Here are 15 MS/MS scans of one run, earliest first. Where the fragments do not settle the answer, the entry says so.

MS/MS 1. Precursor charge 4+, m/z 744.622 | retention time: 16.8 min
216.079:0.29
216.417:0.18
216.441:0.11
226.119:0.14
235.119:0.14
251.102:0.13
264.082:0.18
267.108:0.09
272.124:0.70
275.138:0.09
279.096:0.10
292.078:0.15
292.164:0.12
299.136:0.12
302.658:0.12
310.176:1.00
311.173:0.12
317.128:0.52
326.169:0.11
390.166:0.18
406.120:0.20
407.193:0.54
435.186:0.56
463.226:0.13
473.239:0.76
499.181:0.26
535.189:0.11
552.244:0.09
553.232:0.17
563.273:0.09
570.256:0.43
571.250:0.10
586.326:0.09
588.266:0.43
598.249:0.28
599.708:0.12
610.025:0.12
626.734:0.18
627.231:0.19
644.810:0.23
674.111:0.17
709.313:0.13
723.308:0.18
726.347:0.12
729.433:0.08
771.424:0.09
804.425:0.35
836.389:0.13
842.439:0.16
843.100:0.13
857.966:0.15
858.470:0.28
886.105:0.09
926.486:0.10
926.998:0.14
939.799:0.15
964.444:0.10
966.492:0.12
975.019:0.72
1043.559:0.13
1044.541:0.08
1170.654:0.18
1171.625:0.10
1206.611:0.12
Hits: {"GVC(cam)MNPVEHPHGGGNHQHIGKPSTIRR isolated at M+3": 0.85, "GVC(cam)MN(deam)PVEHPHGGGNHQHIGKPSTIRR isolated at M+2": 0.05}
Annotated peaks (best match): 317.128 -> b3; 552.244 -> b10-H2O++; 729.433 -> y6; 804.425 -> y22+++; 842.439 -> y23+++; 857.966 -> y16++; 858.470 -> y16++ isotope; 886.105 -> y24+++; 926.486 -> y17++; 966.492 -> y18-NH3++; 975.019 -> y18++; 1043.559 -> y19++

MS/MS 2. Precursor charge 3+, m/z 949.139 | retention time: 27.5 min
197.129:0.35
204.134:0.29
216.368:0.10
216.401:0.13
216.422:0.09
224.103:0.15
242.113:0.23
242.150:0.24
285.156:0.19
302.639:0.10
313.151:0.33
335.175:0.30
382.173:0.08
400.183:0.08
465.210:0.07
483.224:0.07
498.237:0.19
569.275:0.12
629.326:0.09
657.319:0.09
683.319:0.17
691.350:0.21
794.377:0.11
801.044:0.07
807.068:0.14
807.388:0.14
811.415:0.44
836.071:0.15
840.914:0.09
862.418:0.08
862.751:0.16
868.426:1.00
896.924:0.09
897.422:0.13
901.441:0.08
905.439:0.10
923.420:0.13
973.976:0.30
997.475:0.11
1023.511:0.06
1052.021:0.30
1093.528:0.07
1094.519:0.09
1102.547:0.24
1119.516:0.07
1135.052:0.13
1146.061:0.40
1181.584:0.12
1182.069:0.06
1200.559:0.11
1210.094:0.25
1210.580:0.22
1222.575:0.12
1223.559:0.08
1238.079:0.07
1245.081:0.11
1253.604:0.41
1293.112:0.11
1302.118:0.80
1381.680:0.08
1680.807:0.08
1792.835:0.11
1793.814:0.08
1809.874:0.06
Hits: {"AAVPSGASTGVHEAVELRDADKNAYMGK isolated at M+1": 0.99}
Annotated peaks: 197.129 -> internal VP; 204.134 -> y2; 224.103 -> internal PSG-H2O; 242.113 -> internal PSG; 242.150 -> b3; 313.151 -> internal PSGA; 335.175 -> y3; 400.183 -> internal PSGAS; 498.237 -> y4; 569.275 -> y5; 683.319 -> y6; 691.350 -> y12++; 794.377 -> y7-NH3; 811.415 -> y7; 840.914 -> y15++; 868.426 -> y25+++; 896.924 -> y16-NH3++; 897.422 -> y16-NH3++ isotope; 901.441 -> y26+++; 905.439 -> y16++; 973.976 -> y17++; 997.475 -> y9; 1023.511 -> y18++; 1052.021 -> y19++; 1093.528 -> y20-H2O++; 1102.547 -> y20++; 1146.061 -> y21++; 1181.584 -> y22++; 1210.094 -> y23++; 1245.081 -> y24-NH3++; 1253.604 -> y24++; 1293.112 -> y25-H2O++; 1302.118 -> y25++; 1381.680 -> y12; 1792.835 -> y16-NH3; 1809.874 -> y16

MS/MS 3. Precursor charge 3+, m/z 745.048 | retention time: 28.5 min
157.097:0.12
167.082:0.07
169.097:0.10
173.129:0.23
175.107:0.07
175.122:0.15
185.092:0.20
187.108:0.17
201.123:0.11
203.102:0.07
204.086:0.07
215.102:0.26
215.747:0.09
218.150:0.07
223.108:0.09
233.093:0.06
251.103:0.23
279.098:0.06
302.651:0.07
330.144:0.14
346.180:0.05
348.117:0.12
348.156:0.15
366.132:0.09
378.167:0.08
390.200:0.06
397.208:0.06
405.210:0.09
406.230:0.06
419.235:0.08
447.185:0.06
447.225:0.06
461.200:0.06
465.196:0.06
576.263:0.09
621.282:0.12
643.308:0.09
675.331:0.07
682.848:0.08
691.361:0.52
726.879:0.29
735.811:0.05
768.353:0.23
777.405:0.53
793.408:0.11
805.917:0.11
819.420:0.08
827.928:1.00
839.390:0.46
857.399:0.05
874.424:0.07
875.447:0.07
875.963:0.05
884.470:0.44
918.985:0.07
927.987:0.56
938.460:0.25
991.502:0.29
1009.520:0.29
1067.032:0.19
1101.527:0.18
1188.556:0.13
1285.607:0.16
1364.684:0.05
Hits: {"VDYSLTTAPHRPTPGIYMGR isolated at M+1": 0.99}
Annotated peaks: 169.097 -> internal AP; 173.129 -> internal SL-CO; 175.107 -> internal TT-CO; 175.122 -> y1; 185.092 -> internal TT-H2O; 187.108 -> a2; 201.123 -> internal SL; 203.102 -> internal TT; 215.102 -> b2; 223.108 -> internal YS-CO; 233.093 -> internal YS-H2O; 251.103 -> internal YS; 279.098 -> internal DY; 348.117 -> internal DYS-H2O; 366.132 -> internal DYS; 378.167 -> b3; 397.208 -> y7++; 447.185 -> b4-H2O; 465.196 -> b4; 682.848 -> y12-NH3++; 691.361 -> y12++; 726.879 -> y13++; 777.405 -> y14++; 793.408 -> y7; 819.420 -> y15-NH3++; 827.928 -> y15++; 875.963 -> y16-NH3++; 884.470 -> y16++; 918.985 -> y17-H2O++; 927.987 -> y17++; 991.502 -> y9; 1009.520 -> y18++; 1067.032 -> y19++; 1364.684 -> y12-NH3

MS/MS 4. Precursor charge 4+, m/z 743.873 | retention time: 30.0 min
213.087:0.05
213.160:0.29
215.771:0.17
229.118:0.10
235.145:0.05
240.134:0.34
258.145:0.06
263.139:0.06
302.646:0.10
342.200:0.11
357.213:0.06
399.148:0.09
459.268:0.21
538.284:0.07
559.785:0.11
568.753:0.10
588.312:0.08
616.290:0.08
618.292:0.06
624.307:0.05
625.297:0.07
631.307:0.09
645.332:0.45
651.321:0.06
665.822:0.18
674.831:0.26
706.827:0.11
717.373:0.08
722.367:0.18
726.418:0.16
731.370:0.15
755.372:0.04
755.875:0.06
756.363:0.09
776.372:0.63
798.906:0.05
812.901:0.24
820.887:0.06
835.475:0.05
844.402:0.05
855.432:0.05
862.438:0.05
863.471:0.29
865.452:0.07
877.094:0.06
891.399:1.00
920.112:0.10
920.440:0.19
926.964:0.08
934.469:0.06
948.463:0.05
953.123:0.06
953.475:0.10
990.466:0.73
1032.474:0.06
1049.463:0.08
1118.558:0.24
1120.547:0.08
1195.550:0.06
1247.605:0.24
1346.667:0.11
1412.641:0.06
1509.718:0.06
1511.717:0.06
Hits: {"IVEVERHPDADSLYVEKVDMGEGNLR isolated at M+2": 0.99}
Annotated peaks: 213.087 -> internal PD; 213.160 -> b2; 229.118 -> internal VE; 235.145 -> internal YV-CO; 240.134 -> internal EK-H2O; 258.145 -> internal EK; 263.139 -> internal YV; 342.200 -> b3; 357.213 -> internal VEK; 399.148 -> internal PDAD; 459.268 -> y4; 538.284 -> b9++; 559.785 -> y10++; 588.312 -> y5; 624.307 -> y11++; 631.307 -> b11++; 645.332 -> y6; 665.822 -> b12-H2O++; 674.831 -> b12++; 722.367 -> b13-H2O++; 726.418 -> b6; 731.370 -> b13++; 755.372 -> y13++; 755.875 -> y13++ isotope; 776.372 -> y7; 812.901 -> b14++; 835.475 -> a7; 855.432 -> y15++; 862.438 -> b15++; 863.471 -> b7; 877.094 -> y23+++; 891.399 -> y8; 920.112 -> y24+++; 920.440 -> y24+++ isotope; 926.964 -> b16++; 948.463 -> y17++; 953.123 -> y25+++; 990.466 -> y9; 1118.558 -> y10; 1247.605 -> y11; 1346.667 -> y12; 1509.718 -> y13

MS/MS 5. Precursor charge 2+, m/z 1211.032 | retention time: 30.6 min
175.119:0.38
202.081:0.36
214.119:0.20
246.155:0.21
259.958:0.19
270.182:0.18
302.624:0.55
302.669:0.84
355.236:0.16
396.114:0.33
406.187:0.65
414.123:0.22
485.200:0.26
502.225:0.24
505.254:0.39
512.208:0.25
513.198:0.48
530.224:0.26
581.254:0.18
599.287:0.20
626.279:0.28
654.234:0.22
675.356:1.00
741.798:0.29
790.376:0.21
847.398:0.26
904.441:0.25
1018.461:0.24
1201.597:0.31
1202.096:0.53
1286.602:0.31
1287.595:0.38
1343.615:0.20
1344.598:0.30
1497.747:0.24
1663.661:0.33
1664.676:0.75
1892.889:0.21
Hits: {"NSDGGVLIC(cam)C(cam)GPGNNGGDGLVC(cam)AR isolated at M+2": 0.95}
Annotated peaks: 175.119 -> y1; 202.081 -> b2; 214.119 -> internal GGV; 246.155 -> y2; 270.182 -> internal GVL; 406.187 -> y3; 414.123 -> b5-NH3; 502.225 -> a6; 505.254 -> y4; 512.208 -> b6-H2O; 513.198 -> b6-NH3; 530.224 -> b6; 626.279 -> b7-NH3; 675.356 -> y6; 790.376 -> y7; 847.398 -> y8; 904.441 -> y9; 1018.461 -> y10; 1286.602 -> y13; 1287.595 -> y13 isotope; 1343.615 -> y14; 1663.661 -> y16; 1664.676 -> y16 isotope

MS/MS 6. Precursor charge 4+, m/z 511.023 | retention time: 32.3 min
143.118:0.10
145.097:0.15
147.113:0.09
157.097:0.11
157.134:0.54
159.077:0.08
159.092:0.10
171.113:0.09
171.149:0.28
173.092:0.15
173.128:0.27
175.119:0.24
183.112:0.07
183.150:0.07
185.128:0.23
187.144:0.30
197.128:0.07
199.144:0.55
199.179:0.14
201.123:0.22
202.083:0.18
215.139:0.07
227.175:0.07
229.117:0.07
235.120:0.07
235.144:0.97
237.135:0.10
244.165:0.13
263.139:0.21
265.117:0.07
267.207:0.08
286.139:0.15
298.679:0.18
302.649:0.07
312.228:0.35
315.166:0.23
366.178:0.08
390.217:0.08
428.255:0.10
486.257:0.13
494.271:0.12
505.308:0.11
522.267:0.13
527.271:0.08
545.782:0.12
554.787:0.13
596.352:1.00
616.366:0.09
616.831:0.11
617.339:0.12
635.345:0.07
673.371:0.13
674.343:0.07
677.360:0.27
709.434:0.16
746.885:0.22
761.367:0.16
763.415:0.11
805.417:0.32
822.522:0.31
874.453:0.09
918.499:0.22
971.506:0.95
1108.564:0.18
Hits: {"YVATLGVEVHPLSFHTNR isolated at M+1": 0.99}
Annotated peaks: 175.119 -> y1; 235.144 -> a2; 263.139 -> b2; 286.139 -> internal GVE; 366.178 -> internal EVH; 486.257 -> y8++; 527.271 -> y4; 545.782 -> y9-H2O++; 554.787 -> y9++; 674.343 -> y5; 746.885 -> y13++; 761.367 -> y6; 874.453 -> y7; 971.506 -> y8; 1108.564 -> y9

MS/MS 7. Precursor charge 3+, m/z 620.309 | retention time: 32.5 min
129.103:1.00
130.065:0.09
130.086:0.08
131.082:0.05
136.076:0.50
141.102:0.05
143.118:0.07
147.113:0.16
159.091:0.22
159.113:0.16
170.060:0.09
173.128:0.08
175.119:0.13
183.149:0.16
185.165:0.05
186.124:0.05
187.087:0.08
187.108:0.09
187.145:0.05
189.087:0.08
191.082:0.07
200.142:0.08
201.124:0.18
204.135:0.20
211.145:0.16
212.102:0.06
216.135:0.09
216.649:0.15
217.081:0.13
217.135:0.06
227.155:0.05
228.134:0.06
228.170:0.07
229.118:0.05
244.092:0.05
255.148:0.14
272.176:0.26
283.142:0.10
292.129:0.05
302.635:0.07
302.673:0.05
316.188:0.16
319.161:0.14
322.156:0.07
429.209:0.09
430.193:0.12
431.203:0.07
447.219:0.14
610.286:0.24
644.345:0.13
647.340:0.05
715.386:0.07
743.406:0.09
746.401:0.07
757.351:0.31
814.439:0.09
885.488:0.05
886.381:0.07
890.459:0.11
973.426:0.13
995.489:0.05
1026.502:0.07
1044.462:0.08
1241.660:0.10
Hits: {"VKIGMDVAASEFYQDGK isolated at M+1": 0.99}
Annotated peaks: 129.103 -> y1-H2O; 130.086 -> y1-NH3; 136.076 -> immonium Y; 147.113 -> y1; 186.124 -> y2-H2O; 187.108 -> y2-NH3; 204.135 -> y2; 211.145 -> b2-NH3; 228.170 -> b2; 319.161 -> y3; 429.209 -> y4-H2O; 430.193 -> y4-NH3; 447.219 -> y4; 610.286 -> y5; 644.345 -> b6; 743.406 -> b7; 757.351 -> y6; 814.439 -> b8; 885.488 -> b9; 886.381 -> y7; 973.426 -> y8; 1044.462 -> y9

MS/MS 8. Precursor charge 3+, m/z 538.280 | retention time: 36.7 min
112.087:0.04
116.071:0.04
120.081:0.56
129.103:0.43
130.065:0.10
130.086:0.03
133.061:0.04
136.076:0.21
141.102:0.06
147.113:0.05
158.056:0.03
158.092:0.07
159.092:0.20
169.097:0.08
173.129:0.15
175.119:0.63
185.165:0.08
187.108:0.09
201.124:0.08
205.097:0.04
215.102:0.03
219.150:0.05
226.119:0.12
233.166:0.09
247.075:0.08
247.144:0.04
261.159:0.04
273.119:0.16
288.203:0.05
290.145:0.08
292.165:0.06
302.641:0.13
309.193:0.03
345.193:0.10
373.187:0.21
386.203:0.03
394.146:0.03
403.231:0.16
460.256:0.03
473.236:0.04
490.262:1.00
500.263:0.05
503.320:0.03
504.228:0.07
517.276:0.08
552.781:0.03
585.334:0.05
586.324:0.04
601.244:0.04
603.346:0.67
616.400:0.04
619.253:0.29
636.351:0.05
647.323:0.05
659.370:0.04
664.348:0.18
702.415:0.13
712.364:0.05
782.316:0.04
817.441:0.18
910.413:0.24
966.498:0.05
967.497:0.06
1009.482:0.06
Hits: {"KYPAGFMDVISIDR isolated at M+1": 0.99}
Annotated peaks: 112.087 -> immonium R-NH3; 120.081 -> immonium F; 136.076 -> immonium Y; 141.102 -> internal PA-CO; 158.092 -> y1-NH3; 169.097 -> internal PA; 173.129 -> internal IS-CO; 175.119 -> y1; 187.108 -> internal DV-CO; 201.124 -> internal IS; 205.097 -> internal GF; 215.102 -> internal DV; 226.119 -> internal PAG; 247.075 -> internal MD; 273.119 -> y2-NH3; 290.145 -> y2; 292.165 -> b2; 373.187 -> internal PAGF; 386.203 -> y3-NH3; 394.146 -> internal FMD; 403.231 -> y3; 460.256 -> b4; 473.236 -> y4-NH3; 490.262 -> y4; 504.228 -> internal PAGFM; 517.276 -> b5; 552.781 -> b10-H2O++; 585.334 -> y5-H2O; 586.324 -> y5-NH3; 603.346 -> y5; 619.253 -> internal PAGFMD; 636.351 -> a6; 647.323 -> b6-NH3; 664.348 -> b6; 702.415 -> y6; 817.441 -> y7; 910.413 -> b8; 1009.482 -> b9

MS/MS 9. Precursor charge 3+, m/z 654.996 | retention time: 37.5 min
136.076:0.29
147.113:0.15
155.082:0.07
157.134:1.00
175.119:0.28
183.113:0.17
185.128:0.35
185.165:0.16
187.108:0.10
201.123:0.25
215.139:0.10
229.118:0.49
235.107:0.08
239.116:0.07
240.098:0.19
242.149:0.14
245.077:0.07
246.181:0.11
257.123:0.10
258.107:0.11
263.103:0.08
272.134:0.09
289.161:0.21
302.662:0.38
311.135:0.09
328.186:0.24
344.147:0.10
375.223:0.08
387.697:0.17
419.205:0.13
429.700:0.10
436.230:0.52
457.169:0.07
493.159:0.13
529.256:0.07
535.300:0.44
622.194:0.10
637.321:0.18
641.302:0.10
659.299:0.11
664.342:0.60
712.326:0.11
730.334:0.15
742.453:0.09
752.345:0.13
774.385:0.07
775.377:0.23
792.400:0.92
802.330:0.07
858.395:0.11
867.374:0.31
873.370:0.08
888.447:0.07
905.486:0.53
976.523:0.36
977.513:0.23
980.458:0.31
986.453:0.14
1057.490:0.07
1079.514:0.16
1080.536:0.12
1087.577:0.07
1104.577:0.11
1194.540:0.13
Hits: {"AIGSGSEGAQQALQEVFNR isolated at M+1": 0.99}
Annotated peaks: 157.134 -> a2; 175.119 -> y1; 185.128 -> b2; 201.123 -> internal EV-CO; 229.118 -> internal EV; 240.098 -> internal QE-H2O; 242.149 -> b3; 257.123 -> internal QQ; 258.107 -> internal QE; 272.134 -> y2-NH3; 289.161 -> y2; 387.697 -> y6-H2O++; 419.205 -> y3-NH3; 436.230 -> y3; 535.300 -> y4; 659.299 -> b8; 664.342 -> y5; 712.326 -> b9-H2O; 730.334 -> b9; 774.385 -> y6-H2O; 775.377 -> y6-NH3; 792.400 -> y6; 858.395 -> b10; 905.486 -> y7; 976.523 -> y8; 986.453 -> b11; 1057.490 -> b12; 1104.577 -> y9

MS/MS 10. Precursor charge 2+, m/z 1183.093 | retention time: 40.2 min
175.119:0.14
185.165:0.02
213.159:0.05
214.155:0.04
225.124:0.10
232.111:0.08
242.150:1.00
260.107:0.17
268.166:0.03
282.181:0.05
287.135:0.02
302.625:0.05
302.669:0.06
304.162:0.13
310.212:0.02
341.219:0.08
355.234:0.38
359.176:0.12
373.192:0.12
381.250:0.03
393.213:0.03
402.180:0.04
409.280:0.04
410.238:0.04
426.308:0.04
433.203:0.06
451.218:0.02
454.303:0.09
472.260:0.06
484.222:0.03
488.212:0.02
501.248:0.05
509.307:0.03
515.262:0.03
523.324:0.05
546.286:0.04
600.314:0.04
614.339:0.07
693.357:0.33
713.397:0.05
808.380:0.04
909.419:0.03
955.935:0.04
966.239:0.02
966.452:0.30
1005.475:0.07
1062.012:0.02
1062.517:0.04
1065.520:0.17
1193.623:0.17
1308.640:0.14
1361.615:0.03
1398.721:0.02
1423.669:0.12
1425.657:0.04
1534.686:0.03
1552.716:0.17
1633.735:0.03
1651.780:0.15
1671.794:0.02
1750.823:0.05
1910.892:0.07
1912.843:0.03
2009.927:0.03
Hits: {"LQIVC(cam)VVEDDKVGTDFLEER isolated at M+1": 0.99}
Annotated peaks: 175.119 -> y1; 185.165 -> internal IV-CO; 213.159 -> internal IV; 214.155 -> a2; 225.124 -> b2-NH3; 232.111 -> internal VC(cam)-CO; 242.150 -> b2; 260.107 -> internal VC(cam); 287.135 -> y2-NH3; 304.162 -> y2; 341.219 -> internal QIV; 355.234 -> b3; 359.176 -> internal VC(cam)V; 373.192 -> internal IVC(cam); 426.308 -> a4; 433.203 -> y3; 454.303 -> b4; 472.260 -> internal IVC(cam)V; 501.248 -> internal QIVC(cam); 546.286 -> y4; 614.339 -> b5; 693.357 -> y5; 713.397 -> b6; 808.380 -> y6; 909.419 -> y7; 955.935 -> y16++; 966.452 -> y8; 1005.475 -> y17++; 1062.012 -> y18++; 1062.517 -> y18++ isotope; 1065.520 -> y9; 1193.623 -> y10; 1308.640 -> y11; 1398.721 -> b12; 1423.669 -> y12; 1534.686 -> y13-H2O; 1552.716 -> y13; 1651.780 -> y14; 1671.794 -> b15; 1750.823 -> y15; 1910.892 -> y16; 2009.927 -> y17

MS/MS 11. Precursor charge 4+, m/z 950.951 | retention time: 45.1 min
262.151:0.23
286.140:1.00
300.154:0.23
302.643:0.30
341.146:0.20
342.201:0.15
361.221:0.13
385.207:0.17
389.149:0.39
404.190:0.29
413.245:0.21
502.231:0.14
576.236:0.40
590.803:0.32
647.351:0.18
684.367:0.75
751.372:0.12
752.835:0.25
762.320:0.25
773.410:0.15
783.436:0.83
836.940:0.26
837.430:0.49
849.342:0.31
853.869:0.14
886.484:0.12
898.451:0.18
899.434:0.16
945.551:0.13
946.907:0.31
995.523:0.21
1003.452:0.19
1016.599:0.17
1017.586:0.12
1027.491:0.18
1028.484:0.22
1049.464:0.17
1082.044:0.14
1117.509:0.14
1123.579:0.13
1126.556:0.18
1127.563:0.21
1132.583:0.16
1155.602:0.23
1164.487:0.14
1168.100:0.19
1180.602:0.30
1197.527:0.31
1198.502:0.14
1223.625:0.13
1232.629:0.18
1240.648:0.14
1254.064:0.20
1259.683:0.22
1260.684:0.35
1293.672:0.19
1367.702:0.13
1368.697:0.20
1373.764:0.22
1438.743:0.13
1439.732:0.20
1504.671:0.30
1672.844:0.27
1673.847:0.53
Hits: {"ITRPTDVPDQGLLC(cam)DLLWSDPDKDVTSWGDNDR isolated at M+1": 0.99}
Annotated peaks: 341.146 -> internal PDQ; 342.201 -> internal DLL; 389.149 -> internal LC(cam)D; 404.190 -> y3; 502.231 -> y13+++; 576.236 -> y5; 590.803 -> b11++; 647.351 -> b12++; 684.367 -> b6; 752.835 -> y13++; 762.320 -> y6; 783.436 -> b7; 849.342 -> y7; 853.869 -> y15++; 946.907 -> y16++; 995.523 -> b9; 1003.452 -> y17++; 1049.464 -> y9; 1082.044 -> b19-H2O++; 1117.509 -> y19++; 1123.579 -> b10; 1164.487 -> y10; 1180.602 -> b11; 1197.527 -> y20++; 1254.064 -> y21++; 1293.672 -> b12; 1504.671 -> y13

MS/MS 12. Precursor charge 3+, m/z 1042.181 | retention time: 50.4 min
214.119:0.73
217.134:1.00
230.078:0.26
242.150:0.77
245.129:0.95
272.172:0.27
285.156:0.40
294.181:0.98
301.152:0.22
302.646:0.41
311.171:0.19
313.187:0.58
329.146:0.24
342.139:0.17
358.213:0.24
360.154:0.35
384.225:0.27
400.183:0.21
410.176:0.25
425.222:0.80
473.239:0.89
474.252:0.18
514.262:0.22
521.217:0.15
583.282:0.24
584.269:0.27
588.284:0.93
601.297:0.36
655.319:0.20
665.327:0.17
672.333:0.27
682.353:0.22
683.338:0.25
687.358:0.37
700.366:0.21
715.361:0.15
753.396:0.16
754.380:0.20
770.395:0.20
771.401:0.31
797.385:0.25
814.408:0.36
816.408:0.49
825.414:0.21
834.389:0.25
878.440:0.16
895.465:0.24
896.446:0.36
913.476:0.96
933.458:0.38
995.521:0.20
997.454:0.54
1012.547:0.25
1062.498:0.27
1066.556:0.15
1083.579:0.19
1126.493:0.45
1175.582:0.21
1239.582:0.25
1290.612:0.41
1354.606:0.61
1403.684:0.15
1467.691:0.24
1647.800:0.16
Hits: {"AAVASNSVNVVAVNDPFIDLEYM(ox)VYMFK isolated at M+2": 0.95}
Annotated peaks: 214.119 -> internal VN; 217.134 -> internal PF-CO; 230.078 -> internal ND; 242.150 -> b3; 245.129 -> internal PF; 285.156 -> internal AVN; 294.181 -> y2; 301.152 -> internal NSV; 313.187 -> b4; 329.146 -> internal VND; 358.213 -> internal PFI; 360.154 -> internal DPF; 384.225 -> internal NVVA; 400.183 -> internal AVND; 410.176 -> internal YM(ox)V; 425.222 -> y3; 473.239 -> internal DPFI; 514.262 -> b6; 583.282 -> b7-H2O; 584.269 -> b7-NH3; 588.284 -> y4; 601.297 -> b7; 682.353 -> b8-H2O; 683.338 -> b8-NH3; 687.358 -> y5; 700.366 -> b8; 770.395 -> y6-CH4SO; 771.401 -> y6-CH4SO isotope; 797.385 -> b9-NH3; 814.408 -> b9; 834.389 -> y6; 895.465 -> b10-H2O; 896.446 -> b10-NH3; 913.476 -> b10; 933.458 -> y7-CH4SO; 995.521 -> b11-NH3; 997.454 -> y7; 1012.547 -> b11; 1062.498 -> y8-CH4SO; 1066.556 -> b12-NH3; 1083.579 -> b12; 1126.493 -> y8; 1175.582 -> y9-CH4SO; 1239.582 -> y9; 1290.612 -> y10-CH4SO; 1354.606 -> y10; 1403.684 -> y11-CH4SO; 1467.691 -> y11

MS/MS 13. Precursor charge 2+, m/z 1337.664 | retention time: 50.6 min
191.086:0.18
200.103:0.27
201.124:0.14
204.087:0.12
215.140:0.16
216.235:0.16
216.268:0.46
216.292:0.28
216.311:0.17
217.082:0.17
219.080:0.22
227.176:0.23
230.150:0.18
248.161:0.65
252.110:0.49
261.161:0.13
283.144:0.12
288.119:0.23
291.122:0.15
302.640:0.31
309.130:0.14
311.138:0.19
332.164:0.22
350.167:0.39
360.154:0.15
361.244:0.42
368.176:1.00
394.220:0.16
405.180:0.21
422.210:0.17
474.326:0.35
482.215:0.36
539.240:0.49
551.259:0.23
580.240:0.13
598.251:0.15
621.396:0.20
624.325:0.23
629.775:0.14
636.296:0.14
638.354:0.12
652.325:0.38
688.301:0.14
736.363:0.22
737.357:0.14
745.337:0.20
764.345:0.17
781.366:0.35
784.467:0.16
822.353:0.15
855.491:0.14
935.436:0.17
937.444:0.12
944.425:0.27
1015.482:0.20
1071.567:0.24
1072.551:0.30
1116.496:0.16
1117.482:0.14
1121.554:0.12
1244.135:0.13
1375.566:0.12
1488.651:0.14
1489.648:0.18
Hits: {"MVHNGIEYGDMQLISEAYFLLTK isolated at M+2": 0.99}
Annotated peaks: 201.124 -> internal IS; 215.140 -> internal LT; 217.082 -> internal SE; 227.176 -> internal LI; 230.150 -> y2-H2O; 248.161 -> y2; 252.110 -> internal HN; 261.161 -> internal FL; 283.144 -> internal YF-CO; 288.119 -> internal SEA; 309.130 -> internal HNG; 311.138 -> internal YF; 350.167 -> b3-H2O; 361.244 -> y3; 368.176 -> b3; 474.326 -> y4; 482.215 -> b4; 539.240 -> b5; 621.396 -> y5; 624.325 -> a6; 652.325 -> b6; 688.301 -> b12++; 764.345 -> b7-NH3; 781.366 -> b7; 784.467 -> y6; 855.491 -> y7; 944.425 -> b8; 1071.567 -> y9; 1116.496 -> b10; 1375.566 -> b12; 1488.651 -> b13; 1489.648 -> b13 isotope

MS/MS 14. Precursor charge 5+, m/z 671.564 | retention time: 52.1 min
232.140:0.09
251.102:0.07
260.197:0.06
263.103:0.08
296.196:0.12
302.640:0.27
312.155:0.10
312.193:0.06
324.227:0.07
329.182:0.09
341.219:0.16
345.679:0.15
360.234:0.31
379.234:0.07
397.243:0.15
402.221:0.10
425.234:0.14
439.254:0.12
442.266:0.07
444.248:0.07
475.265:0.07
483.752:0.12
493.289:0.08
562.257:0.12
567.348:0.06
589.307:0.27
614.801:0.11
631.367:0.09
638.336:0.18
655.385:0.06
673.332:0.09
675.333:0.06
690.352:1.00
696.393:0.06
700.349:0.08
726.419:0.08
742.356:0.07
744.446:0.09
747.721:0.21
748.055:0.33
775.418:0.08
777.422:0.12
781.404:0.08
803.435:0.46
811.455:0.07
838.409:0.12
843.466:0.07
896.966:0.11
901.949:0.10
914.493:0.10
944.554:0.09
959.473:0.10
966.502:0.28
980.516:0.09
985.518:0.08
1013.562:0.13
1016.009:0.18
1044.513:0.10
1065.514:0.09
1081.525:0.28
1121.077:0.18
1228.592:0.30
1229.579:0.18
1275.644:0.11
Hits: {"VTDKIQLINNMLDKVDELIIGGGM(ox)AFTFLK isolated at M+1": 0.50}
Annotated peaks: 260.197 -> y2; 444.248 -> b4; 655.385 -> y5; 726.419 -> y6; 980.516 -> y10-CH4SO; 985.518 -> b17++; 1044.513 -> y10

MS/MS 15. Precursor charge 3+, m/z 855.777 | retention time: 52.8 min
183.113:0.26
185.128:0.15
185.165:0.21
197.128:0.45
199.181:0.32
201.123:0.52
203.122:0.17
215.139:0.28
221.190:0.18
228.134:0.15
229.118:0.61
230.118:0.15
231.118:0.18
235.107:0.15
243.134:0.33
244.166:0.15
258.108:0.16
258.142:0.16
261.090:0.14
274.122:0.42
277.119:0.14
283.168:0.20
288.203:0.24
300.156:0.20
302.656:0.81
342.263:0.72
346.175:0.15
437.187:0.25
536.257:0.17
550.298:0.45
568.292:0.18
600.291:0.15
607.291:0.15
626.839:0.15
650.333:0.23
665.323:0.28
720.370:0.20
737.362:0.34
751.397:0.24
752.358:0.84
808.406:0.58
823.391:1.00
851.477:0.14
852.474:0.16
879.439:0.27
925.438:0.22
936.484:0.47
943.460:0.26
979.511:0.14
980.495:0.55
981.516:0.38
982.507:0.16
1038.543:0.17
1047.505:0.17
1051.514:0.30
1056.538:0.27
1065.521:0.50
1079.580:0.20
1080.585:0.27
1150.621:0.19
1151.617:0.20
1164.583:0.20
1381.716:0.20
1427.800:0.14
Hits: {"ELVEELTELPVM(ox)VELASDFLDR isolated at M+2": 0.90}
Annotated peaks: 215.139 -> a2; 243.134 -> b2; 550.298 -> y4; 600.291 -> b5; 665.323 -> y5; 752.358 -> y6; 823.391 -> y7; 925.438 -> b8-H2O; 936.484 -> y8; 943.460 -> b8; 982.507 -> y17++; 1038.543 -> b9-H2O; 1047.505 -> y9-H2O; 1056.538 -> b9; 1065.521 -> y9; 1164.583 -> y10

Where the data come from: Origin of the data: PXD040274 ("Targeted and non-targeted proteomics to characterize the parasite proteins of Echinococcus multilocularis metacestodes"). Sample source (organism): Echinococcus multilocularis. Sample details: material: metacestode vesicle tissue; method: nanoLC C18, Q Exactive, data-dependent label-free. Peptides were generated by digestion with trypsin. Fragmentation was carried out by HCD.